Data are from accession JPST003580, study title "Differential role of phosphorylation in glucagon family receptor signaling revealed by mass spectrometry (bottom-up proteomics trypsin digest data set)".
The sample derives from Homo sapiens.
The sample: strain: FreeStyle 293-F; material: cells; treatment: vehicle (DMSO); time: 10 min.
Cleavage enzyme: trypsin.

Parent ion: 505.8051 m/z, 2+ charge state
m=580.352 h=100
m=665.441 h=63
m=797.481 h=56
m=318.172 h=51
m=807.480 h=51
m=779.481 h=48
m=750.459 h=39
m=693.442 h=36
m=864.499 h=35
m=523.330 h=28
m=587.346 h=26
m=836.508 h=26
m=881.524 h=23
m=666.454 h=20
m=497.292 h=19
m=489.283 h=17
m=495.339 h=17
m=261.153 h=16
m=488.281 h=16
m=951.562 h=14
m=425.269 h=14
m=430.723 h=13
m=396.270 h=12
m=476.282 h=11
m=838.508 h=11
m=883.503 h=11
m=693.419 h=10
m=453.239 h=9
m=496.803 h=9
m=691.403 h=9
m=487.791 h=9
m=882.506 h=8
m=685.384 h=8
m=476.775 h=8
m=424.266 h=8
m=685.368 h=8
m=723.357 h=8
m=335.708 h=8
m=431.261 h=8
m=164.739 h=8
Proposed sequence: (cam)-RPIVGLGGGK [fairly high, 90%]
Modified residues: carbamidomethylation on the N-terminus
Chemical formula: C44H79N15O12
Calculated monoisotopic mass: 1009.6033 Da
Mass error: -7.5 ppm
Intensity explained: 74%
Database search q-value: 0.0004
Source protein: Four and a half LIM domains protein 3 (FHL3, Q13643)
Organism: Homo sapiens
Neutral mass: 1009.596 Da
Fragment assignments:
261.153 → y3
318.172 → y4
396.270 → a3
424.266 → b3
431.261 → y5
488.281 → y6
495.339 → a4
496.803 → p-H2O^2
497.292 → p-NH3^2
523.330 → b4
580.352 → b5
587.346 → y7
665.441 → a6
693.442 → b6
750.459 → b7
779.481 → a8
797.481 → y9
807.480 → b8
836.508 → a9
864.499 → b9